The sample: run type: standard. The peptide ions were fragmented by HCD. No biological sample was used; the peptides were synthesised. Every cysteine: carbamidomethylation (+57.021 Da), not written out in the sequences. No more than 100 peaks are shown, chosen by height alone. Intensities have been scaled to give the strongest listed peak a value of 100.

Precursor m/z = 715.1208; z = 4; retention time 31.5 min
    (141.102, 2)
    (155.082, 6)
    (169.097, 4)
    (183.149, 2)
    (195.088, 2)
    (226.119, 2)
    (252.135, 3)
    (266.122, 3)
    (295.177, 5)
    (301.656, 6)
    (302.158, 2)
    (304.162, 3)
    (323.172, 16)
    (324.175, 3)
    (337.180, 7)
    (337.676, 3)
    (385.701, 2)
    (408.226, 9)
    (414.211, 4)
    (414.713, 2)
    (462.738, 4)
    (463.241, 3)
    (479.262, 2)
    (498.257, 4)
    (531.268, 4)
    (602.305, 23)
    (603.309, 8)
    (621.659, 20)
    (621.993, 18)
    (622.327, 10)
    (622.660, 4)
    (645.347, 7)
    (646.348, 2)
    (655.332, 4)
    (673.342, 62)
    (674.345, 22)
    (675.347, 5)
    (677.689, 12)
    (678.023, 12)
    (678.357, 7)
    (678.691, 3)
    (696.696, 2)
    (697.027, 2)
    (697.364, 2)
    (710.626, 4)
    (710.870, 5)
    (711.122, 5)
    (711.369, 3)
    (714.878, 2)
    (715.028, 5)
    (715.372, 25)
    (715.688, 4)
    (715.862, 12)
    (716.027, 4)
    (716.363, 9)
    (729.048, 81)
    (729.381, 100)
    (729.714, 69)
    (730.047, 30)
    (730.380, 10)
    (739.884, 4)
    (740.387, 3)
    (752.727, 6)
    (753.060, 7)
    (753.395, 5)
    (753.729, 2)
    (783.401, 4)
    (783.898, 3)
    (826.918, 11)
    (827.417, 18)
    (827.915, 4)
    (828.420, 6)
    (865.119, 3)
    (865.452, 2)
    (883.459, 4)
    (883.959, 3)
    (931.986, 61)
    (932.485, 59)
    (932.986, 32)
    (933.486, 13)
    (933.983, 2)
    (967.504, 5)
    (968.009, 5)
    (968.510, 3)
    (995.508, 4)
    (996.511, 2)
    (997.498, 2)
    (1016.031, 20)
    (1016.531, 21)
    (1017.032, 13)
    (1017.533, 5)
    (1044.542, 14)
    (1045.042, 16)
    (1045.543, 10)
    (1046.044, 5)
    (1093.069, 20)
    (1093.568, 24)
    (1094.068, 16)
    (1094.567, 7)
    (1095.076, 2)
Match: GHAPPAAAPGPAPLSSPVREPPQLEEER
Assignment confidence: 99%
Other candidates: none in contention
PTMs: none
Chemical formula: C125H197N37O40
Calculated mass: 2856.4519 Da
Intensity explained: 91%
Order not fixed by the main ion series: G1-H2, P4-A6, P17-E20, P21-E26, E27-R28
Identified fragments: [(304.162, "y2"), (997.498, "y8"), (739.884, "y12^2"), (783.401, "y13^2"), (826.918, "y14^2"), (883.459, "y15^2"), (931.986, "y16^2"), (621.659, "y16^3"), (967.504, "y17^2"), (1016.031, "y18^2"), (677.689, "y18^3"), (1044.542, "y19^2"), (696.696, "y19^3"), (1093.069, "y20^2"), (729.048, "y20^3"), (752.727, "y21^3"), (195.088, "b2"), (266.122, "b3"), (531.268, "b6"), (602.305, "b7"), (301.656, "b7^2"), (673.342, "b8"), (385.701, "b9^2"), (827.417, "b10"), (414.211, "b10^2"), (462.738, "b11^2"), (995.508, "b12"), (498.257, "b12^2"), (655.332, "b8-H2O"), (645.347, "a8"), (710.626, "prec-H2O^4"), (710.870, "prec-NH3^4"), (141.102, "int AP-CO"), (155.082, "int PG"), (169.097, "int AP"), (226.119, "int PQ"), (252.135, "int PGP"), (323.172, "int PPQ"), (408.226, "int PPAAA"), (302.158, "b7^2 isotope"), (324.175, "int PPQ isotope"), (414.713, "b10^2 isotope"), (463.241, "b11^2 isotope"), (603.309, "b7 isotope"), (621.993, "y16^3 isotope"), (622.327, "y16^3 2nd isotope"), (622.660, "y16^3 3rd isotope"), (646.348, "a8 isotope"), (674.345, "b8 isotope"), (675.347, "b8 2nd isotope"), (678.023, "y18^3 isotope"), (678.357, "y18^3 2nd isotope"), (678.691, "y18^3 3rd isotope"), (697.027, "y19^3 isotope"), (697.364, "y19^3 2nd isotope"), (711.122, "prec-NH3^4 isotope"), (711.369, "prec-NH3^4 2nd isotope"), (729.381, "y20^3 isotope"), (729.714, "y20^3 2nd isotope"), (730.047, "y20^3 3rd isotope"), (740.387, "y12^2 isotope"), (753.060, "y21^3 isotope"), (753.395, "y21^3 2nd isotope"), (753.729, "y21^3 3rd isotope"), (783.898, "y13^2 isotope"), (828.420, "b10 isotope"), (883.959, "y15^2 isotope"), (932.485, "y16^2 isotope"), (932.986, "y16^2 2nd isotope"), (933.486, "y16^2 3rd isotope"), (968.009, "y17^2 isotope"), (968.510, "y17^2 2nd isotope"), (996.511, "b12 isotope"), (1016.531, "y18^2 isotope"), (1017.032, "y18^2 2nd isotope"), (1017.533, "y18^2 3rd isotope"), (1045.042, "y19^2 isotope"), (1045.543, "y19^2 2nd isotope"), (1046.044, "y19^2 3rd isotope"), (1093.568, "y20^2 isotope"), (1094.068, "y20^2 2nd isotope"), (1094.567, "y20^2 3rd isotope")]